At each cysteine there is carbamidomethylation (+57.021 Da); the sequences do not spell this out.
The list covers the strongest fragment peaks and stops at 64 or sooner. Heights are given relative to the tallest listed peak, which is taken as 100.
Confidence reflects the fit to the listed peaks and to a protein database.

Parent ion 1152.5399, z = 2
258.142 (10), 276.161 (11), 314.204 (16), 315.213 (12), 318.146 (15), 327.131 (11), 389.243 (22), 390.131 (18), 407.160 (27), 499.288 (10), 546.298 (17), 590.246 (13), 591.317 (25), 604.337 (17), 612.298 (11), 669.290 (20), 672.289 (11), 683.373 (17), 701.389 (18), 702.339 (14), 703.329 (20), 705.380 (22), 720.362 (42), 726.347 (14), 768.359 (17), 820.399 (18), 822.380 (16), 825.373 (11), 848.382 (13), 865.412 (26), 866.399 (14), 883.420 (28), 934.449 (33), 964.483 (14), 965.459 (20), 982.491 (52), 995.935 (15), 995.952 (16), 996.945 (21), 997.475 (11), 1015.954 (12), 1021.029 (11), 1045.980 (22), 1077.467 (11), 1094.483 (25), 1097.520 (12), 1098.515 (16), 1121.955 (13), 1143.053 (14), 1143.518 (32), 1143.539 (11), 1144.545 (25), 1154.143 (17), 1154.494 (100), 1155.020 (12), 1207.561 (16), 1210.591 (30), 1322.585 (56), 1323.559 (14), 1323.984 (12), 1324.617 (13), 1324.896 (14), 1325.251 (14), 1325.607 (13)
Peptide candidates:
  TLVYNEYVDLCNDTSQLEK	99%
PTMs: only the fixed ones; Chemical formula: C99H154N24O37S; Precursor mass error: +1.1 ppm; Intensity explained: 51%; Bond coverage: 12 of 18; Residues whose order the peaks leave open: T1-V3, Y4-N5, S15-Q16, L17-K19
Peaks accounted for: y(2)-H2O at 258.14; b(3) at 314.20; y(3) at 389.24; int(YNE) at 407.16; y(4)-H2O at 499.29; b(5) at 591.32; y(5) at 604.34; b(6)-H2O at 702.34; b(6)-NH3 at 703.33; y(6) at 705.38; b(6) at 720.36; y(7) at 820.40; y(14)-H2O²⁺ at 848.38; b(7)-H2O at 865.41; b(7)-NH3 at 866.40; b(7) at 883.42; y(8) at 934.45; b(8)-H2O at 964.48; b(8)-NH3 at 965.46; b(8) at 982.49; y(16)²⁺ at 995.94; y(9)-NH3 at 1077.47; y(9) at 1094.48; b(9) at 1097.52; b(9)+i at 1098.52; precursor-H2O²⁺ at 1143.54; y(10) at 1207.56; b(10) at 1210.59; y(11) at 1322.59

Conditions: Sampled organism(s): Adineta vaga. Sample details: material: whole animal soluble protein extract. Digested with trypsin. The data come from timsTOF Pro.